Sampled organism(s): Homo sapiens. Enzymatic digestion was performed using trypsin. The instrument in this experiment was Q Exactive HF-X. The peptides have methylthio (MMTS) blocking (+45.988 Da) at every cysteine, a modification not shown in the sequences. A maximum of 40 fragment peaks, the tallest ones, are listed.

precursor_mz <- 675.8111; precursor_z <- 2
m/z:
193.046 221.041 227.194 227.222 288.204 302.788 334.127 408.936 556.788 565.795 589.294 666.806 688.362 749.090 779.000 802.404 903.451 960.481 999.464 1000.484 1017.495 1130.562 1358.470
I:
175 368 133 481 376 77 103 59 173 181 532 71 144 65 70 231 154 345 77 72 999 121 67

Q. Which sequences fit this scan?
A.
1. ACIGGTNVGEDIR - 99%

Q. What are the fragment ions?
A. 193.046: a2+, 221.041: b2+, 288.204: y2+, 334.127: b3+, 556.788: y11-H2O++, 565.795: y11++, 589.294: y5+, 666.806: precursor-H2O++, 688.362: y6+, 802.404: y7+, 903.451: y8+, 960.481: y9+, 1017.495: y10+

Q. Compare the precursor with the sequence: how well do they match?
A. Calculated m/z 675.8107 implies an error of +0.6 ppm.

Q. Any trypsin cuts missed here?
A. Missed sites: 0.

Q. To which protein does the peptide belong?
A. Eukaryotic initiation factor 4A-III (EIF4A3, P38919), residues 139 to 151.